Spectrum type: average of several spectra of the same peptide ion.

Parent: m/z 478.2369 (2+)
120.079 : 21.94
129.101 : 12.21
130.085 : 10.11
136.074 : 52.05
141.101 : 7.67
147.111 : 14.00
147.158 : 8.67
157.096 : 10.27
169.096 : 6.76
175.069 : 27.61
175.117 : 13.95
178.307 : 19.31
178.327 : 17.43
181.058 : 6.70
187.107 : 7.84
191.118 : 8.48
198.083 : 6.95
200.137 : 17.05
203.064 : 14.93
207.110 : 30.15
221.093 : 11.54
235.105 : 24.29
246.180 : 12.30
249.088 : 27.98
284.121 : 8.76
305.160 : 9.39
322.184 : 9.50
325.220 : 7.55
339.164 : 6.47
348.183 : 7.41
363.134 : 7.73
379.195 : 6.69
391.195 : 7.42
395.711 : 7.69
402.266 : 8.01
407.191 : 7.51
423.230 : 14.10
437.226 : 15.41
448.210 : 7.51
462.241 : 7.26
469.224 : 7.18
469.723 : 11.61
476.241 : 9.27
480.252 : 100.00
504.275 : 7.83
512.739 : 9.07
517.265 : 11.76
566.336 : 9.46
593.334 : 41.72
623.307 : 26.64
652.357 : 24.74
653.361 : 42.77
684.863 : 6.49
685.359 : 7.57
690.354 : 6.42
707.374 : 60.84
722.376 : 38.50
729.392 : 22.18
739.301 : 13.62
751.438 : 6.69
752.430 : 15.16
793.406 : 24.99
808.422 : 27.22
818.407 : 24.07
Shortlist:
- M[Oxidation]TNIGTFR (confident)
Formula: C40H66N12O13S; Monoisotopic mass: 954.4593 Da; Bond coverage: 7 of 7; Taxon: Escherichia coli; Order not fixed by the main ion series: none
Fragment matches:
120.079 : 21.94 (immonium F)
129.101 : 12.21 (?)
130.085 : 10.11 (?)
136.074 : 52.05 (?)
141.101 : 7.67 (?)
147.111 : 14.00 (?)
147.158 : 8.67 (?)
157.096 : 10.27 (?)
169.096 : 6.76 (?)
175.069 : 27.61 (?)
175.117 : 13.95 (y1)
178.307 : 19.31 (?)
178.327 : 17.43 (?)
181.058 : 6.70 (?)
187.107 : 7.84 (?)
191.118 : 8.48 (?)
198.083 : 6.95 (?)
200.137 : 17.05 (?)
203.064 : 14.93 (?)
207.110 : 30.15 (?)
221.093 : 11.54 (a2)
235.105 : 24.29 (?)
246.180 : 12.30 (?)
249.088 : 27.98 (b2)
284.121 : 8.76 (?)
305.160 : 9.39 (y2-NH3)
322.184 : 9.50 (y2)
325.220 : 7.55 (?)
339.164 : 6.47 (?)
348.183 : 7.41 (?)
363.134 : 7.73 (b3)
379.195 : 6.69 (?)
391.195 : 7.42 (?)
395.711 : 7.69 (y7-H2O++)
402.266 : 8.01 (?)
407.191 : 7.51 (?)
423.230 : 14.10 (y3)
437.226 : 15.41 (?)
448.210 : 7.51 (?)
462.241 : 7.26 (y4-H2O)
469.224 : 7.18 (parent-H2O++)
469.723 : 11.61 (parent-NH3++)
476.241 : 9.27 (?)
480.252 : 100.00 (y4)
504.275 : 7.83 (?)
512.739 : 9.07 (?)
517.265 : 11.76 (?)
566.336 : 9.46 (?)
593.334 : 41.72 (y5)
623.307 : 26.64 (?)
652.357 : 24.74 (?)
653.361 : 42.77 (?)
684.863 : 6.49 (?)
685.359 : 7.57 (?)
690.354 : 6.42 (y6-NH3)
707.374 : 60.84 (y6)
722.376 : 38.50 (?)
729.392 : 22.18 (?)
739.301 : 13.62 (?)
751.438 : 6.69 (?)
752.430 : 15.16 (?)
793.406 : 24.99 (?)
808.422 : 27.22 (y7)
818.407 : 24.07 (?)

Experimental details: Derived from Escherichia coli. Fragmentation was done with HCD.